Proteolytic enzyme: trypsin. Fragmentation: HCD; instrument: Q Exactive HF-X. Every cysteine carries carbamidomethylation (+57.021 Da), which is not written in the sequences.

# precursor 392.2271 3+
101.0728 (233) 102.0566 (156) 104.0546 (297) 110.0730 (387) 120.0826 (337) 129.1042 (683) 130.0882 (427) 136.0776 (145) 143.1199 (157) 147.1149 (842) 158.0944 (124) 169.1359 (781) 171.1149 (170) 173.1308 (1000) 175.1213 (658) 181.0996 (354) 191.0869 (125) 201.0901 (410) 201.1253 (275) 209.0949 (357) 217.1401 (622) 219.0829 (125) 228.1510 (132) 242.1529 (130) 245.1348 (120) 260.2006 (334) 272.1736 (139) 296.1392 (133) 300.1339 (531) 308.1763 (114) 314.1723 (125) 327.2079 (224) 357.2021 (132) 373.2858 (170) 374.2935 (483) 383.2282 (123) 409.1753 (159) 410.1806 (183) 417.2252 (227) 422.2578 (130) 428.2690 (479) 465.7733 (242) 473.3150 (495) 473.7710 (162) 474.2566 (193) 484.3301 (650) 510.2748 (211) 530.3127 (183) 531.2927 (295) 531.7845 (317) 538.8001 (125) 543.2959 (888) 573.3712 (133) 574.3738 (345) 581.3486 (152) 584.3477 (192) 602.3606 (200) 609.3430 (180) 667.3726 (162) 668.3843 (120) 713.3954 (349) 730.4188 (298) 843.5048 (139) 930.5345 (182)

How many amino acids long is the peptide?
Number of residues: 10.

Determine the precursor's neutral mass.
Subtract 1.00728 from the m/z and multiply the result by 3: 1173.659 Da.

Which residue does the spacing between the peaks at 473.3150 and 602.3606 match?
Taking the difference yields 129.0456, in agreement with glutamate (E), residue mass 129.0426.

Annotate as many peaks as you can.
immonium Q	101.0728
immonium E	102.0566
immonium M	104.0546
y1-H2O	129.1042
y1-NH3	130.0882
y1	147.1149
a2	217.1401
b2	245.1348
PTK internal	327.2079
y6-NH3++	357.2021
y7++	422.2578
y8++	465.7733
y4	473.3150
y9++	531.2927
y5-H2O	584.3477
y5	602.3606
y6-NH3	713.3954
y6	730.4188
y7	843.5048
y8	930.5345

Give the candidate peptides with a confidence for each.
IMSLQEPTKK
Confidence: confident, 99%

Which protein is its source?
Tryptophan--tRNA ligase (trpS, A0AAW9K864, Carnobacterium maltaromaticum), residues 188 to 197.